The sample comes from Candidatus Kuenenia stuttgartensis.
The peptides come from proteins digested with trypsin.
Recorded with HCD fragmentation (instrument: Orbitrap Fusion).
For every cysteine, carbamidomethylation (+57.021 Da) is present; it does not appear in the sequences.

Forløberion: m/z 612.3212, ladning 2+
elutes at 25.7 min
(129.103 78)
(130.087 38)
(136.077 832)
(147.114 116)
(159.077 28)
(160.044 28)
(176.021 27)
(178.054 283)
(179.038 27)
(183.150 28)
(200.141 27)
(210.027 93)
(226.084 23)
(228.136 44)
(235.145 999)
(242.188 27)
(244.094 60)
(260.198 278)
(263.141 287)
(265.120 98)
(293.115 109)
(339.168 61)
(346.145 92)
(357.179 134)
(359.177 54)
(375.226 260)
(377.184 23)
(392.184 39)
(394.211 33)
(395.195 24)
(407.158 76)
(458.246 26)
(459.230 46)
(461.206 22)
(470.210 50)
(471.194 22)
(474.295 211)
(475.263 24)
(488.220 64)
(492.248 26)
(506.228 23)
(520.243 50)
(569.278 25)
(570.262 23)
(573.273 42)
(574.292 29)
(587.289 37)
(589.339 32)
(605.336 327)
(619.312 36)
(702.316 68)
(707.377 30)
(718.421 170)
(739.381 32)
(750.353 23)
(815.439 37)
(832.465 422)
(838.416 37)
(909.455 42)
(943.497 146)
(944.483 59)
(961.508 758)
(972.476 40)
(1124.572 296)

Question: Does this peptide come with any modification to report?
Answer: No.

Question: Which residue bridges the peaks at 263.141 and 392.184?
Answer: Gap of 129.043 observed, consistent with residue mass 129.043 for glutamate (E).

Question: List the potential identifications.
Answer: VYENLMVDLK [0.99]

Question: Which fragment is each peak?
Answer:
y(1): 147.114
y(2): 260.198
y(3): 375.226
y(4): 474.295
y(5): 605.336
y(6): 718.421
y(7): 832.465
y(8): 961.508
y(9): 1124.572
b(2): 263.141
b(3): 392.184
b(4): 506.228
b(5): 619.312
b(6): 750.353
y(1)-H2O: 129.103
y(1)-NH3: 130.087
y(2)-H2O: 242.188
y(7)-NH3: 815.439
y(8)-H2O: 943.497
y(8)-NH3: 944.483
b(4)-H2O: 488.220
a(2): 235.145
NL-CO internal: 200.141
EN-H2O internal: 226.084
NL internal: 228.136
EN internal: 244.094
YE-CO internal: 265.120
YE internal: 293.115
ENL-H2O internal: 339.168
MVD internal: 346.145
ENL internal: 357.179
NLM internal: 359.177
YEN internal: 407.158
NLMV internal: 458.246
LMVD internal: 459.230
YENL internal: 520.243
Imm-Y: 136.077

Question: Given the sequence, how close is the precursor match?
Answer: Calculation gives m/z 612.3207, hence an error of +0.9 ppm.

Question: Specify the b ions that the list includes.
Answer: b2, b3, b4, b5 and b6.

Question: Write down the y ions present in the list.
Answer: y1, y2, y3, y4, y5, y6, y7, y8 and y9.